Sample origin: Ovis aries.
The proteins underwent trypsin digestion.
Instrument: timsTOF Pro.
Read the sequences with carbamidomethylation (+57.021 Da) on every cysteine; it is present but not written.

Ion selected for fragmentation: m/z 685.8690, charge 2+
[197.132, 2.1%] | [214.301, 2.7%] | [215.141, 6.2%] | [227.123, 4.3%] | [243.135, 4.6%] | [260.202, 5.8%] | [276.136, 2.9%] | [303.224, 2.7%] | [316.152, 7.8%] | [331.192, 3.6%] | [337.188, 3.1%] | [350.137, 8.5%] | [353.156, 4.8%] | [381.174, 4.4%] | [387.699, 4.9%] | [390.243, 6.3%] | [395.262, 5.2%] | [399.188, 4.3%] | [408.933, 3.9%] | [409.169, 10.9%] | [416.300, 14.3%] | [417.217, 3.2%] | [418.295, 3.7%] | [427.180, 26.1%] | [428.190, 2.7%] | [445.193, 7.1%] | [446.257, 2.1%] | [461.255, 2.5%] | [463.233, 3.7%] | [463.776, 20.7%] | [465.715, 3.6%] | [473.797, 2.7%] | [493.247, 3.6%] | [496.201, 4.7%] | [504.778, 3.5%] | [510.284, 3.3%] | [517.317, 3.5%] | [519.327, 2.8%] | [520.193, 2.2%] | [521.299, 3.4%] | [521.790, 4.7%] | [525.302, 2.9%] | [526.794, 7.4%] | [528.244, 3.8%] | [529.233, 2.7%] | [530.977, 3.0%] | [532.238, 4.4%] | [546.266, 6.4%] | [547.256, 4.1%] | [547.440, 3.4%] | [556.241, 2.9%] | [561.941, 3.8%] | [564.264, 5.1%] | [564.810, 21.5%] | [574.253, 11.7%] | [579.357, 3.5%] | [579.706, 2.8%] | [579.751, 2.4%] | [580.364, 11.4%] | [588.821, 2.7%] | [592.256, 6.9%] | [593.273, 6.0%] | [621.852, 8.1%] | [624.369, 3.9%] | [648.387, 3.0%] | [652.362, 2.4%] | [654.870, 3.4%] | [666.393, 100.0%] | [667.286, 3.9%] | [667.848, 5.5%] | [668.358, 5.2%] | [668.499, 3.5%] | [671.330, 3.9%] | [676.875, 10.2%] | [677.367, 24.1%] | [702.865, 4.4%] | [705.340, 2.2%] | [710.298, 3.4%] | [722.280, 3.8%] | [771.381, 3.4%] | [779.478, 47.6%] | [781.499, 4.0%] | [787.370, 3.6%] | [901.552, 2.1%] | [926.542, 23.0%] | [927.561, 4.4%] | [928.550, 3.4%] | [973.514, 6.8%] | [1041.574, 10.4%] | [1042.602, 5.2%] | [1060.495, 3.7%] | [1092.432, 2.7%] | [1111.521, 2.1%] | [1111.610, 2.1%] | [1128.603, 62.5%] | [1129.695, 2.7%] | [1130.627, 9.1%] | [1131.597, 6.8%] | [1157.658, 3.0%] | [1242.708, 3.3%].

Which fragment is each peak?
y3 +LKR 416.300, y4 +Y 579.357, y5 +S 666.393, y6 +I 779.478, y6^2 390.243, y7 +F 926.542, y7^2 463.776, y8 +D 1041.574, y8^2 521.299, y9 +S 1128.603, y9^2 564.810, b2 +EL 243.135, b4 +SD 445.193, b5 +F 592.256, b6 +I 705.340, y5-18 648.387, b4-18 427.180, b5-18 574.253, a2 215.141, a5 564.264, p-18^2 676.875, p-17^2 677.367, internal LSD 316.152, internal SDF 350.137

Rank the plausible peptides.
{"ELSDFISYLKR": 0.99}

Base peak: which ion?
m/z 666.393: y5, the last 5 residues (SYLKR), charge 1+.

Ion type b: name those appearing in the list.
b2, b4, b5 and b6.

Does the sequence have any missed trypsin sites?
Uncut after K10; total 1.

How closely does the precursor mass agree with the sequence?
Referenced to the computed m/z of 685.8694, the error is -0.5 ppm.